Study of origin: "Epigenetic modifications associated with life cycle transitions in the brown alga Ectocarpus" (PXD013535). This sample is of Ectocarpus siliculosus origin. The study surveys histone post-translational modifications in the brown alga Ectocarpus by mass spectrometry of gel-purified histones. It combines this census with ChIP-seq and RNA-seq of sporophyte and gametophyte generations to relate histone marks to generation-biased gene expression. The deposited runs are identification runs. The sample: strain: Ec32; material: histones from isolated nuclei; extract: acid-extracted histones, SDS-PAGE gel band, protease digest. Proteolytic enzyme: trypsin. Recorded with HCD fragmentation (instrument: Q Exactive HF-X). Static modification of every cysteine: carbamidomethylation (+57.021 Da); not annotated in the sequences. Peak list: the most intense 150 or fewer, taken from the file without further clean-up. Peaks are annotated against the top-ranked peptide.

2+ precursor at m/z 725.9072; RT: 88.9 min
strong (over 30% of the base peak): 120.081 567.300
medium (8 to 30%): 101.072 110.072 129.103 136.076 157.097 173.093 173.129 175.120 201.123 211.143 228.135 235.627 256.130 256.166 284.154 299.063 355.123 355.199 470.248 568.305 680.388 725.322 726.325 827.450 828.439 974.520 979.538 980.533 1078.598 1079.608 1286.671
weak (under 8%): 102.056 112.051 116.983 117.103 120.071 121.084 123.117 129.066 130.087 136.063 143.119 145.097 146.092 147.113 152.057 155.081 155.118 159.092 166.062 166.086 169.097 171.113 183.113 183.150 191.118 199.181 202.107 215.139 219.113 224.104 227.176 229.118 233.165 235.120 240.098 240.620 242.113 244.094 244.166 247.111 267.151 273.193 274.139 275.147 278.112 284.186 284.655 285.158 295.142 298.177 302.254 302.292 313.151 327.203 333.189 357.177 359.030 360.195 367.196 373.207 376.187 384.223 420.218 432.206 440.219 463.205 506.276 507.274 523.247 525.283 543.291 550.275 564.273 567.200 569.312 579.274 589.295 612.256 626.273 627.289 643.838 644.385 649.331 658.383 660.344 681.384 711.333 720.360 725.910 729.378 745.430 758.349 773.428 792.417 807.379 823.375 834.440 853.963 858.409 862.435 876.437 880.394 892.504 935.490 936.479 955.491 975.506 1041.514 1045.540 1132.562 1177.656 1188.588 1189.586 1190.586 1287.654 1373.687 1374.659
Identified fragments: 175.120 = y1 | 644.385 = y5 | 745.430 = y6 | 892.504 = y7 | 979.538 = y8 | 1078.598 = y9 | 1177.656 = y10 | 173.093 = b2 | 274.139 = b3 | 373.207 = b4 | 155.081 = b2-H2O | 256.130 = b3-H2O | 355.199 = b4-H2O | 975.506 = b9-H2O | 145.097 = a2 | 120.081 = immonium F | 159.092 = immonium W | 121.084 = immonium F isotope | 980.533 = y8 isotope | 1079.608 = y9 isotope
Peptide call: TATVVSFTWGLLR
Confidence in the match: almost certain
Modifications: none
Elemental formula: C68H107N17O18
Calculated monoisotopic mass: 1449.7980 Da
Error: +1.3 ppm
Backbone bonds with an ion: 8 of 12
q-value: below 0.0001
Protein match: Cell death suppressor protein (PAO-like, D8LGA0)
Location: 427-439
Probably co-isolated: VGVQQDLFFFHPLSPGSAFFLPHGTR, charge 4, m/z 726.13; its peaks: 157.097 = b2 | 256.166 = b3 | 333.189 = y3 | 384.223 = b4 | 470.248 = y4 | 567.300 = y5 | 827.450 = y7 | 974.520 = y8 | 1373.687 = y13